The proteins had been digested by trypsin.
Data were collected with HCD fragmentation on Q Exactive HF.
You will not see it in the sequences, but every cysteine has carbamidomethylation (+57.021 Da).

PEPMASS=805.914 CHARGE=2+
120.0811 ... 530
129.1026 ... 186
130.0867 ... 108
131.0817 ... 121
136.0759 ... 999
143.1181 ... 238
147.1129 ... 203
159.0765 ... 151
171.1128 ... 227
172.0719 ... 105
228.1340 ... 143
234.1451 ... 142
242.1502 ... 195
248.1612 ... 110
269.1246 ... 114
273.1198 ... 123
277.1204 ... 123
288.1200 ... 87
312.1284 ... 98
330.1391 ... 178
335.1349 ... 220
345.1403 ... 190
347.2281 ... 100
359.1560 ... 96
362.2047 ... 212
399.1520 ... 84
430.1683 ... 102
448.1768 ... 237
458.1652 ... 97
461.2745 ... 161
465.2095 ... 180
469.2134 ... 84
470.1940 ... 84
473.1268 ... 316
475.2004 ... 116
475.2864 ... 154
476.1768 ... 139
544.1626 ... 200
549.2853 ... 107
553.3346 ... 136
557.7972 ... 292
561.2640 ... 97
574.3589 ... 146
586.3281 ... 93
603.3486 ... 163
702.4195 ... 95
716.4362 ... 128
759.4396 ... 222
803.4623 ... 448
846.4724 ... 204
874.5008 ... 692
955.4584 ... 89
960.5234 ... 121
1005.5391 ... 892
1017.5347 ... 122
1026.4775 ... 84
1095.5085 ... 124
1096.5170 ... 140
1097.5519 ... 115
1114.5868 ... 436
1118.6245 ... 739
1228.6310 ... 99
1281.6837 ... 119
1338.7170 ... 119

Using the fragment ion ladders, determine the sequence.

The precursor appears at m/z 805.914 with charge 2+; its neutral mass is 1609.813 Da.

The y ions, taken from the C-terminus, build up from water plus a proton (19.018):
y1 147.1129: +128.0951 = K
y2 234.1451: +87.0322 = S
y3 347.2281: +113.0830 = L/I
y4 475.2864: +128.0583 = Q
y5 603.3486: +128.0622 = Q
y6 716.4362: +113.0876 = L/I
y7 803.4623: +87.0261 = S
y8 874.5008: +71.0385 = A
y9 1005.5391: +131.0383 = M
y10 1118.6245: +113.0854 = L/I
y11 1281.6837: +163.0592 = Y
y12 1338.7170: +57.0333 = G
Last y -> MH+ (whole peptide): 272.10 = an unread stretch

b-ion ladder, read starting at the N-terminus, from a single proton (1.007):
b2 159.0765: +158.0692 = a gap that fits A + S, or G + T (order open)
b3 273.1198: +114.0433 = N
b4 330.1391: +57.0193 = G

Sequence with mass gaps: {158.0692}NGYLMASLQQLSK. Any L could be I.

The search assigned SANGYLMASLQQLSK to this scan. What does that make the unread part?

The gap of 158.0692 is SA, calculated 158.069.
Its calculated mass is 1609.813 Da, and the precursor gives 1609.813.

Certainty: secure, 99%
Labelled peaks: [(129.10, "y1-H2O"), (130.09, "y1-NH3"), (131.08, "a2"), (136.08, "imm. Y"), (147.11, "y1"), (159.08, "b2"), (172.07, "int. NG"), (234.15, "y2"), (242.15, "int. LQ"), (273.12, "b3"), (312.13, "b4-H2O"), (330.14, "b4"), (335.13, "int. NGY"), (347.23, "y3"), (475.29, "y4"), (476.18, "b5-NH3"), (603.35, "y5"), (716.44, "y6"), (803.46, "y7"), (874.50, "y8"), (1005.54, "y9"), (1118.62, "y10"), (1281.68, "y11"), (1338.72, "y12")]